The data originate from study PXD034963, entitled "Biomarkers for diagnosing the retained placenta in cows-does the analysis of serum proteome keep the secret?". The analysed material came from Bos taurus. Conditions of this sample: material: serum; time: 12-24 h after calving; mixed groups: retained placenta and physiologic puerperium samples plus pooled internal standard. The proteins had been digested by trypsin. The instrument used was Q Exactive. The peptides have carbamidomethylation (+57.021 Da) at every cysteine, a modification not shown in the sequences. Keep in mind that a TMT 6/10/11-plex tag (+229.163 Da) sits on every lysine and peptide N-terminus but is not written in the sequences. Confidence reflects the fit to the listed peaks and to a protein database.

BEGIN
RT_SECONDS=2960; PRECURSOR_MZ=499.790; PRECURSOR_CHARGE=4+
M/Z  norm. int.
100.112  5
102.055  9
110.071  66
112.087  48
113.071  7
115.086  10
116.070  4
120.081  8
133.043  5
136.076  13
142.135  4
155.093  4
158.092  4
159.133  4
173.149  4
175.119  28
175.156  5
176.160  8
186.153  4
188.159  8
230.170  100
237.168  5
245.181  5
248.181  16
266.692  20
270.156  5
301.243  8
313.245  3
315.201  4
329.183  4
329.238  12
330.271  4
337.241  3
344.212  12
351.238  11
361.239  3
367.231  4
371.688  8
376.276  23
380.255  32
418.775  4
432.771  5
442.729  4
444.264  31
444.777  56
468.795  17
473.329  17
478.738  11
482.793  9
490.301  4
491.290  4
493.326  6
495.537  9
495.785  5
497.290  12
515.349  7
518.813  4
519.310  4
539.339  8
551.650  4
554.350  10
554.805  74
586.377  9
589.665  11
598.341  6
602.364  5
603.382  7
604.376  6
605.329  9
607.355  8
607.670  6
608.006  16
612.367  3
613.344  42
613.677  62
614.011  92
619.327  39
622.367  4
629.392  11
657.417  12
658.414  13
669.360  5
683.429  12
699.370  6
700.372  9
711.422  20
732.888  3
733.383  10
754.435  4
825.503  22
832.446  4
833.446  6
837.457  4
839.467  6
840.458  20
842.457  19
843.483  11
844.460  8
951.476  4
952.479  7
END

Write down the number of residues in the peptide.
10 amino acid residues.

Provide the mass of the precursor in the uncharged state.
With 1.00728 as the proton mass, (m/z − 1.00728) × 4 = 1995.131 Da.

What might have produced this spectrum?
NKYEDEINKR
Certainty: 99%
Could also be: none in contention

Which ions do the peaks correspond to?
175.119	y1 +R
266.692	y2^2 +K
380.255	y4^2 +IN
444.777	y5^2 +E
551.650	y9^3
344.212	b1 +N
351.238	b2^2 +K
432.771	b3^2 +Y
497.290	b4^2 +E
554.805	b5^2 +D
619.327	b6^2 +E
732.888	b8^2 +IN
158.092	y1-NH3
515.349	y2-NH3
629.392	y3-NH3
315.201	y3-NH3^2
495.537	precursor-NH3^4
102.055	Imm-E
112.087	Imm-R-NH3
136.076	Imm-Y
230.170	cleaved tag
495.785	precursor-NH3^4+i

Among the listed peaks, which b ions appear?
b1, b2, b3, b4, b5, b6 and b8.

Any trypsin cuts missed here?
Cleavage did not occur after K2 and K9; the total is 2.

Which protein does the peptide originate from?
Keratin, type II cytoskeletal 5 (KRT5, Q5XQN5), residues 257 to 266 (shared; other genes: 6).

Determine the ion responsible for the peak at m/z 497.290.
m/z 497.290 is b4^2: the first 4 residues (NKYE), charge 2+.